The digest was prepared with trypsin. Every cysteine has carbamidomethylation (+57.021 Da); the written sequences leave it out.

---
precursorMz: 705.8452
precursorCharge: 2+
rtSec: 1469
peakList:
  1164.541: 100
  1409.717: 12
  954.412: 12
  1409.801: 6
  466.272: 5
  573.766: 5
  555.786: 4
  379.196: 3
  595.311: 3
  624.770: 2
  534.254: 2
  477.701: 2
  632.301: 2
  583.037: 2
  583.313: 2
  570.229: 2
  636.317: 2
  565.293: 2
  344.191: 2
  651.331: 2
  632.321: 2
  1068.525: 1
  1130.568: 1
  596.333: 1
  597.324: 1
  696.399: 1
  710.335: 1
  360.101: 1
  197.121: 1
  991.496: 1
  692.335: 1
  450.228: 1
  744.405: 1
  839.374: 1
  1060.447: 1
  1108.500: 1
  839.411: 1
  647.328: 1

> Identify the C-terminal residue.
Arginine, R.

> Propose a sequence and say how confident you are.
FVPIDEDEYKR
Certainty: 0.99
Alternative assignments: none found

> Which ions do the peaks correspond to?
y3+ +YKR 466.27, y4+ +E 595.31, y5+ +D 710.34, y6+ +E 839.37, y7+ +D 954.41, y7++ 477.70, y8++ +I 534.25, y9+ +P 1164.54, y10++ +V 632.32, b3+ +FVP 344.19, b9+ 1108.50, y5-H2O+ 692.34, y9-H2O++ 573.77, internal-DED 360.10

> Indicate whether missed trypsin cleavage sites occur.
Total missed: 1 (after K10).

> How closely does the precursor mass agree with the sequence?
Calculated m/z: 705.8486; error: -4.9 ppm.

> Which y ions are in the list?
y3, y4, y5, y6, y7, y8, y9 and y10.

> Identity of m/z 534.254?
It is y8++ at m/z 534.254: the last 8 residues (IDEDEYKR), charge 2+.